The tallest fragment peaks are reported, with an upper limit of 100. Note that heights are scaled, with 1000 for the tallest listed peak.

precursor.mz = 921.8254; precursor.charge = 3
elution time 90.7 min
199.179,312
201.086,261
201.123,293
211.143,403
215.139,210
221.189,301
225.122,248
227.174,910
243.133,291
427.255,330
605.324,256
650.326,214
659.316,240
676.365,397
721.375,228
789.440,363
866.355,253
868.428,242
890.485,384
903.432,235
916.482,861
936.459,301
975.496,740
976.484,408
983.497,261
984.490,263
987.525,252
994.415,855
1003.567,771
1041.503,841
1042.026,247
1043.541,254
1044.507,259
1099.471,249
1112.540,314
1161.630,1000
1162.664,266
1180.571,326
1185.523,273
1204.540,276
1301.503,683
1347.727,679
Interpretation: M[+15.9949]FEEDVVQPLLVSVSAITLATETVR, 0.90
PTMs: oxidation on M1
Formula: C122H203N29O41S
Monoisotopic mass: 2762.4412 Da
Bond coverage: 10 of 24
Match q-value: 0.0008
Protein's organism: Nasonia vitripennis
Observed mass: 2762.454 Da
Stretches of unproven order: M1-V7, P9-L10, L11-V12, S13-V14, S15-A16, T21-R25
Matched peaks:
605.324,y5
676.365,y6
789.440,y7
866.355,b7
890.485,y8
994.415,b8
1003.567,y9
1161.630,y11
1204.540,b10
1347.727,y13

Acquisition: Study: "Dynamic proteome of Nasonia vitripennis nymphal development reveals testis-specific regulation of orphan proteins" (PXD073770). Origin (species): Nasonia vitripennis. Proteins were cut into peptides with trypsin. Source instrument: Q Exactive HF.